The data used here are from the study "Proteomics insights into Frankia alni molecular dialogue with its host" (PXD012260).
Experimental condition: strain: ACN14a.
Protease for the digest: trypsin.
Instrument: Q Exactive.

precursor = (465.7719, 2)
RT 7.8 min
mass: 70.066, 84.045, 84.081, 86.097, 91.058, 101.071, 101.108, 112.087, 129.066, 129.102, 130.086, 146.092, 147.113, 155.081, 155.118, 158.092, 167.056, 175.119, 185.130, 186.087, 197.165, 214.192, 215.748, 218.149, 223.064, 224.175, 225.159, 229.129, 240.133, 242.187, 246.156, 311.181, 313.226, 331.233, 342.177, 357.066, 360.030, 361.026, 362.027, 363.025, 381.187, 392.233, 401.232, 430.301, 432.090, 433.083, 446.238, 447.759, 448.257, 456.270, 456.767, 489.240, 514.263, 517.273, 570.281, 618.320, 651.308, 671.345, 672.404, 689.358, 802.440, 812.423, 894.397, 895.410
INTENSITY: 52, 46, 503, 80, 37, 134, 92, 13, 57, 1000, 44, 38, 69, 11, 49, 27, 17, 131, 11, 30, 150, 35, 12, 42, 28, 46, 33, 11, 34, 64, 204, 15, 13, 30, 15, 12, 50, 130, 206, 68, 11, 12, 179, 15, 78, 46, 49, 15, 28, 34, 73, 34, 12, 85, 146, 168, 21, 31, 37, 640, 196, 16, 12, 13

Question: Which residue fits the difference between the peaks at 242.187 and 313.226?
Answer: A difference of 71.039 is observed; it matches alanine (A), residue mass 71.037.

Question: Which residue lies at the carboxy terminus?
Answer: R, arginine.

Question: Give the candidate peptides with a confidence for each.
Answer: KIATAAAER - highly likely, 95%

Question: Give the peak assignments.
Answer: [(84.045, "immonium E-H2O"), (84.081, "immonium K-NH3"), (86.097, "immonium L/I"), (101.108, "a1"), (112.087, "immonium R-NH3"), (158.092, "y1-NH3"), (175.119, "y1"), (214.192, "a2"), (224.175, "b2-H2O"), (225.159, "b2-NH3"), (242.187, "b2"), (313.226, "b3"), (446.238, "y4"), (456.767, "precursor-H2O 2+"), (517.273, "y5"), (618.320, "y6"), (671.345, "y7-H2O"), (689.358, "y7"), (802.440, "y8")]

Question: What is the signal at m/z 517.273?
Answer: The peak at m/z 517.273 is y5: the last 5 residues (AAAER), charge 1+.

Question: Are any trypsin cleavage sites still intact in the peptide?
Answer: Yes; the enzyme missed 1, after K1.

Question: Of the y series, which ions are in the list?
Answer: y1, y4, y5, y6, y7 and y8.

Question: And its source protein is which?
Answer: R3H domain-containing protein (FRAAL6880, Q0RAN8), residues 128 to 136.